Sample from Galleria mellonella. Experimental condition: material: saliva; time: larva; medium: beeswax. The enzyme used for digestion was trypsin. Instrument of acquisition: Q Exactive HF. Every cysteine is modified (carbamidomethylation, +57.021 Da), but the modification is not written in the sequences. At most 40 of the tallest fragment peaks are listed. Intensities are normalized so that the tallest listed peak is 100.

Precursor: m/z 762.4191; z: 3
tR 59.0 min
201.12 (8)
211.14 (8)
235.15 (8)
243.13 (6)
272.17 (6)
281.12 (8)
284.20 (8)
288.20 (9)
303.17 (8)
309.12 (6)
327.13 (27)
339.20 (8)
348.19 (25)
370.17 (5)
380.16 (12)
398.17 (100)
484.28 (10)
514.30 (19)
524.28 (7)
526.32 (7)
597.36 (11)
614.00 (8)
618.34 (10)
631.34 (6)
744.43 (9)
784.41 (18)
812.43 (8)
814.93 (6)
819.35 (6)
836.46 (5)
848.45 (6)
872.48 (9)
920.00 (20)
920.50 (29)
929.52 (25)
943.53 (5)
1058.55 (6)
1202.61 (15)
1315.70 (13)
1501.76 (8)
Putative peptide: AIYVPLQNALSADWTKPELR, probability 90%
Formula: C105H165N27O30 | Precursor mass error: +6.1 ppm | Observed mass: 2284.235 Da
Peaks accounted for:
201.12 (8) (?)
211.14 (8) (?)
235.15 (8) (?)
243.13 (6) (?)
272.17 (6) (?)
281.12 (8) (?)
284.20 (8) (?)
288.20 (9) (y2)
303.17 (8) (?)
309.12 (6) (?)
327.13 (27) (?)
339.20 (8) (internal PLQ)
348.19 (25) (b3)
370.17 (5) (?)
380.16 (12) (?)
398.17 (100) (?)
484.28 (10) (?)
514.30 (19) (y4)
524.28 (7) (internal PLQNA)
526.32 (7) (?)
597.36 (11) (?)
614.00 (8) (?)
618.34 (10) (?)
631.34 (6) (?)
744.43 (9) (?)
784.41 (18) (?)
812.43 (8) (?)
814.93 (6) (y14^2+)
819.35 (6) (?)
836.46 (5) (?)
848.45 (6) (?)
872.48 (9) (?)
920.00 (20) (y16^2+)
920.50 (29) (y16^2+ iso1)
929.52 (25) (y7)
943.53 (5) (?)
1058.55 (6) (?)
1202.61 (15) (y10)
1315.70 (13) (y11)
1501.76 (8) (?)